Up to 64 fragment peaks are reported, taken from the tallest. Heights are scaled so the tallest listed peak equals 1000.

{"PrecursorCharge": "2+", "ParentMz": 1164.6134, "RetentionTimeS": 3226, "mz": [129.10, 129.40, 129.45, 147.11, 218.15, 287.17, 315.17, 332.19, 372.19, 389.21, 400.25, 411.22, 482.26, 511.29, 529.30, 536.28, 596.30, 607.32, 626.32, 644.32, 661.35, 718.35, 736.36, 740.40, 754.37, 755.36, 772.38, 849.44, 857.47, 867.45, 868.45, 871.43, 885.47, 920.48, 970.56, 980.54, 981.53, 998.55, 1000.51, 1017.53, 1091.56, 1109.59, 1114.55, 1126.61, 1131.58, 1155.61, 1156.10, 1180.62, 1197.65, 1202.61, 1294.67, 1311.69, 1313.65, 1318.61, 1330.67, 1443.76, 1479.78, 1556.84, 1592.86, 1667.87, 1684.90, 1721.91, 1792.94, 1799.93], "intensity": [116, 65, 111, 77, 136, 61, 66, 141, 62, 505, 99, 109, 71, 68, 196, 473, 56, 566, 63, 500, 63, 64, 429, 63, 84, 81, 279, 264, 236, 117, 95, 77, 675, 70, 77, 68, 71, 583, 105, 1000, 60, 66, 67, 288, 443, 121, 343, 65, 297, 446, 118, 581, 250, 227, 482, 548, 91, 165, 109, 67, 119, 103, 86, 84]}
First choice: KGTLEDQIIQANPALEAFGNAK
Reliability: almost certain, 99%
Not ruled out: none
Mods: none | Chemical formula: C102H166N28O34 | Bonds covered: 19 of 21 | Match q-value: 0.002 | Measured neutral mass: 2327.212 Da | Specificity: one end was not made by the enzyme
Peak assignments: 147.11: y1 | 218.15: y2 | 332.19: y3 | 389.21: y4 | 536.28: y5 | 607.32: y6 | 736.36: y7 | 849.44: y8 | 920.48: y9 | 1017.53: y10 | 1131.58: y11 | 1202.61: y12 | 1330.67: y13 | 1443.76: y14 | 1556.84: y15 | 1684.90: y16 | 1799.93: y17 | 287.17: b3 | 400.25: b4 | 529.30: b5 | 644.32: b6 | 772.38: b7 | 885.47: b8 | 998.55: b9 | 1126.61: b10 | 1197.65: b11 | 1311.69: b12 | 1479.78: b14 | 740.40: b14(2+) | 1592.86: b15 | 1721.91: b16 | 1792.94: b17 | 1091.56: b21(2+) | 129.10: y1-H2O | 315.17: y3-NH3 | 372.19: y4-NH3 | 718.35: y7-H2O | 1000.51: y10-NH3 | 1114.55: y11-NH3 | 1313.65: y13-NH3 | 1667.87: y16-NH3 | 511.29: b5-H2O | 754.37: b7-H2O | 755.36: b7-NH3 | 867.45: b8-H2O | 868.45: b8-NH3 | 980.54: b9-H2O | 981.53: b9-NH3 | 1109.59: b10-NH3 | 1180.62: b11-NH3 | 1294.67: b12-NH3 | 857.47: a8 | 970.56: a9 | 1155.61: p-H2O(2+) | 1156.10: p-NH3(2+) | 411.22: internal PALE | 482.26: internal PALEA

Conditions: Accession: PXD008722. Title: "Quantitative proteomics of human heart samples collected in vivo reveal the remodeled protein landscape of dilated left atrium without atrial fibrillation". Sample from Homo sapiens. Peptides were produced with trypsin as the protease. Instrument: Q Exactive, HCD.